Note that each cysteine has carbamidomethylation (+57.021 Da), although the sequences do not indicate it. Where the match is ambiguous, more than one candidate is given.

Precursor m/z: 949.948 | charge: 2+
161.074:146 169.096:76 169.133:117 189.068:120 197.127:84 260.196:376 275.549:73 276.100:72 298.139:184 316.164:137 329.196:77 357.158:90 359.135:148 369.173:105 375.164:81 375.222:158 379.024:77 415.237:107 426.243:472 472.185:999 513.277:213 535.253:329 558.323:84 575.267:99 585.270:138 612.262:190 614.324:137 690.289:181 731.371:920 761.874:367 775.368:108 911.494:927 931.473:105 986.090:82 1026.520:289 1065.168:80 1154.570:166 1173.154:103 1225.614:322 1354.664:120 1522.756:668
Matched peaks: 161.07 = a2 | 169.10 = internal PA | 189.07 = b2 | 276.10 = b3 | 298.14 = internal PAE | 329.20 = y3 | 359.14 = b4-H2O | 369.17 = internal PAEA | 426.24 = y4 | 513.28 = y5 | 612.26 = internal PAEAQD | 614.32 = y6 | 761.87 = y15^2 | 911.49 = y9 | 1026.52 = y10 | 1154.57 = y11 | 1225.61 = y12 | 1354.66 = y13 | 1522.76 = y15
Hits:
1. GMSTPAEAQDPSLTSPPGR: 0.99
Modifications: none | Elemental formula: C78H127N23O30S | Theoretical neutral mass: 1897.8840 Da | Backbone bonds with an ion: 12 of 18 | Residues whose order the peaks leave open: G1-M2, P5-A6, P11-L13, P17-R19

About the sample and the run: Species listed for the study: Leishmania tarentolae and Trypanosoma cruzi cruzi. Digestion enzyme: trypsin. Data were collected on Q Exactive.